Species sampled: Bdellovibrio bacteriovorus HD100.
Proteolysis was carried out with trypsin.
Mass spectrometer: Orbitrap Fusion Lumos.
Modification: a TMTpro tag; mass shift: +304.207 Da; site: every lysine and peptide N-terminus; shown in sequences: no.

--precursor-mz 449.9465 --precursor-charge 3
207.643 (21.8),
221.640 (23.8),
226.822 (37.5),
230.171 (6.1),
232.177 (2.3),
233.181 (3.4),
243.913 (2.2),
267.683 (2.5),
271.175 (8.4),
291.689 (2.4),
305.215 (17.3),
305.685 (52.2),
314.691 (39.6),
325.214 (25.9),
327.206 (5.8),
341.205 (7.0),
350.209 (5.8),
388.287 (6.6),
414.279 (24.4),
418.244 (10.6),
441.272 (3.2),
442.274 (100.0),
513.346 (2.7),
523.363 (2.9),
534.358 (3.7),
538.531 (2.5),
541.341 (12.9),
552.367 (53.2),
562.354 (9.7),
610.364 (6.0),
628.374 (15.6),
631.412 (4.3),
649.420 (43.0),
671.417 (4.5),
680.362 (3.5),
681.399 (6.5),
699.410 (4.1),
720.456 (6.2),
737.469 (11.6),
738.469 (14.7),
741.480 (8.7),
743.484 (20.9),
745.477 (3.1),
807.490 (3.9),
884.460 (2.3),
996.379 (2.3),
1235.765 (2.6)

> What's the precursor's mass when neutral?
With 1.00728 as the proton mass, (m/z − 1.00728) × 3 = 1346.818 Da.

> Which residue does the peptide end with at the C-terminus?
Lysine, symbol K.

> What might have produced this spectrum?
HVSAPTK [99%]

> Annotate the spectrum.
221.640: b1++
267.683: y2-H2O++
271.175: b2++
305.215: intact tag
305.685: b3-H2O++
314.691: b3++
325.214: y3++
341.205: b4-H2O++
350.209: b4++
414.279: a1
442.274: b1
513.346: a2
534.358: y2-H2O
541.341: b2
552.367: y2
610.364: b3-H2O
628.374: b3
631.412: y3-H2O
649.420: y3
671.417: a4
681.399: b4-H2O
699.410: b4
720.456: y4
807.490: y5

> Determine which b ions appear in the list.
b1, b2, b3 and b4.

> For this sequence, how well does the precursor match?
The computed m/z is 449.9462; the error is therefore +0.7 ppm.